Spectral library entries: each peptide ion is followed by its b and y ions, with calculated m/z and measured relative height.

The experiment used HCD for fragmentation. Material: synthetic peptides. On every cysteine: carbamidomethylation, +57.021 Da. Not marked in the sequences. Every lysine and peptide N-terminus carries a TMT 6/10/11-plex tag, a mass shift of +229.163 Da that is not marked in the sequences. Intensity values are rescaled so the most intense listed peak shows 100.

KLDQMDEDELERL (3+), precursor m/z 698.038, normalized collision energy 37
132.102(9%) <y1>
288.203(13%) <y2>
294.218(28%) <b1++>
350.760(13%) <b2++>
408.273(100%) <b3++>
417.246(6%) <y3>
472.302(15%) <b4++>
530.330(8%) <y4>
537.823(7%) <b5++>
587.428(13%) <b1>
595.336(22%) <b6++>
659.372(17%) <y5>
659.857(6%) <b7++>
700.512(4%) <b2>
717.371(28%) <b8++>
774.399(3%) <y6>
781.892(15%) <b9++>
902.956(4%) <b11++>
903.442(11%) <y7>
1018.469(3%) <y8>
1149.509(3%) <y9>
1277.568(6%) <y10>
1392.595(1%) <y11>

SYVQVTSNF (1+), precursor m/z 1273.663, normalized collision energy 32
280.129(2%) <y2>
317.202(13%) <b1>
468.209(1%) <y4>
480.266(36%) <b2>
579.334(46%) <b3>
707.393(100%) <b4>
806.461(49%) <b5>
907.509(25%) <b6>
994.541(10%) <b7>
1108.584(10%) <b8>

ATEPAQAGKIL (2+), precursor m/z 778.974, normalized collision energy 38
132.102(1%) <y1>
301.207(52%) <b1>
402.255(37%) <b2>
513.829(4%) <y8++>
531.298(100%) <b3>
602.444(11%) <y3>
628.350(8%) <b4>
656.885(69%) <b9++>
659.465(30%) <y4>
713.427(25%) <b10++>
730.502(28%) <y5>
827.446(22%) <b6>
858.561(10%) <y6>
898.483(12%) <b7>
929.598(8%) <y7>
955.505(7%) <b8>
1026.651(67%) <y8>
1256.741(13%) <y10>

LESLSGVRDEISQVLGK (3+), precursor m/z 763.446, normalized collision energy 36
343.254(44%) <b1>
376.276(26%) <y1>
433.297(96%) <y2>
472.297(48%) <b2>
536.322(22%) <b8++>
546.381(100%) <y3>
559.329(19%) <b3>
593.835(52%) <b9++>
645.450(44%) <y4>
658.356(48%) <b10++>
672.413(22%) <b4>
687.401(4%) <y10++>
714.898(15%) <b11++>
736.935(4%) <y11++>
759.445(22%) <b5>
765.446(11%) <y12++>
773.508(15%) <y5>
808.962(33%) <y13++>
816.466(22%) <b6>
822.444(59%) <b13++>
860.540(56%) <y6>
865.504(15%) <y14++>
871.978(52%) <b14++>
909.020(67%) <y15++>
915.535(26%) <b7>
928.520(41%) <b15++>
957.031(15%) <b16++>
973.541(81%) <y16++>
1102.667(22%) <y8>
1186.663(4%) <b9>
1217.694(15%) <y9>
1428.790(4%) <b11>
1515.822(4%) <b12>
1643.880(4%) <b13>

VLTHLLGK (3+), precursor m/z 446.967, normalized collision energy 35
329.239(10%) <b1>
330.236(1%) <y4++>
340.718(54%) <b4++>
376.276(11%) <y1>
397.260(6%) <b5++>
433.297(86%) <y2>
442.323(24%) <b2>
543.370(91%) <b3>
546.381(100%) <y3>
659.465(21%) <y4>
680.429(25%) <b4>

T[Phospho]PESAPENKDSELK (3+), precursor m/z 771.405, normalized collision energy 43
376.276(100%) <y1>
411.184(65%) <b1>
489.360(60%) <y2>
589.363(6%) <y6++>
618.402(13%) <y3>
637.280(3%) <b3>
646.385(16%) <y7++>
705.434(73%) <y4>
710.906(3%) <y8++>
759.432(47%) <y9++>
794.951(10%) <y10++>
820.461(26%) <y5>
838.467(11%) <y11++>
902.988(4%) <y12++>
951.515(15%) <y13++>
1291.762(4%) <y7>
1517.858(10%) <y9>

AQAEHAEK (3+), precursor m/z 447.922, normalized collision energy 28
301.207(3%) <b1>
357.211(42%) <y4++>
376.276(26%) <y1>
383.706(78%) <b5++>
419.224(19%) <b6++>
421.732(1%) <y5++>
429.266(12%) <b2>
457.251(1%) <y6++>
483.746(9%) <b7++>
500.303(23%) <b3>
505.318(59%) <y2>
521.280(1%) <y7++>
576.355(86%) <y3>
629.346(100%) <b4>
713.414(10%) <y4>
766.405(3%) <b5>
837.442(1%) <b6>
842.457(1%) <y5>

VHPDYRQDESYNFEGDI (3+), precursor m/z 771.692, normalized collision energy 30
132.102(19%) <y1>
247.129(13%) <y2>
304.150(5%) <y3>
329.239(16%) <b1>
339.692(5%) <b4++>
433.193(3%) <y4>
466.298(18%) <b2>
620.817(14%) <b8++>
678.377(19%) <b4>
685.339(14%) <b9++>
728.855(17%) <b10++>
810.386(27%) <b11++>
867.408(100%) <b12++>
940.942(21%) <b13++>
1005.463(19%) <b14++>
1033.974(11%) <b15++>
1091.487(22%) <b16++>

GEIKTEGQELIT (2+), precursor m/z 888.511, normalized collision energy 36
233.150(1%) <y2>
287.192(1%) <b1>
416.234(5%) <b2>
529.318(2%) <b3>
558.837(12%) <b6++>
587.348(5%) <b7++>
651.377(26%) <b8++>
715.898(100%) <b9++>
772.440(49%) <b10++>
828.982(12%) <b11++>
886.576(2%) <b4>
987.624(1%) <b5>
1116.667(2%) <b6>
1301.747(1%) <b8>
1430.789(2%) <b9>

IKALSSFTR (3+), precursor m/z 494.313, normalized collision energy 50
175.119(100%) <y1>
276.167(12%) <y2>
343.254(29%) <b1>
350.760(27%) <b2++>
386.278(51%) <b3++>
423.235(9%) <y3>
442.820(46%) <b4++>
486.336(35%) <b5++>
510.267(12%) <y4>
529.852(17%) <b6++>
569.843(8%) <y8++>
597.299(22%) <y5>
700.512(8%) <b2>
710.383(12%) <y6>
781.420(17%) <y7>